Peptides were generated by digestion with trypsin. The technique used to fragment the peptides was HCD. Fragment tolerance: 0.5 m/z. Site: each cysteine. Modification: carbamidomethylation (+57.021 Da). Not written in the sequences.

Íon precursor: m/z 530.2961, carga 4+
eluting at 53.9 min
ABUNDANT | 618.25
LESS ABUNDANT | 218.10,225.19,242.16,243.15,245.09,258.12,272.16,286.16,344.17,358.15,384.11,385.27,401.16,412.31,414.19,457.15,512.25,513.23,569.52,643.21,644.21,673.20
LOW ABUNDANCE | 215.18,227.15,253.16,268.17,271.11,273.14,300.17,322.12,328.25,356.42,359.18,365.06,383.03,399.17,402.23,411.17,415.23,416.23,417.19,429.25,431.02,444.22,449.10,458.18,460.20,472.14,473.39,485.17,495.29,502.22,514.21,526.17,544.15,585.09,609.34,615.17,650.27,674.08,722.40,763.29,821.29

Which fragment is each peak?
218.10 [y2 +AK] | 414.19 [y4 +PV] | 513.23 [y5 +V] | 650.27 [y6 +H] | 763.29 [y7 +L] | 618.25 [y12++] | 344.17 [b3 +VDE] | 457.15 [b4 +L] | 643.21 [b5 +W] | 300.17 [y3-NH3] | 495.29 [y5-H2O] | 415.23 [y4 13C] | 458.18 [b4 13C] | 514.21 [y5 13C]

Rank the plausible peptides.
{"VDELWIQPSSSLLHVPVAK": "99%"}

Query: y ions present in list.
y2, y4, y5, y6, y7 and y12.

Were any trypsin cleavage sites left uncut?
It has none.

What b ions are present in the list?
b3, b4 and b5.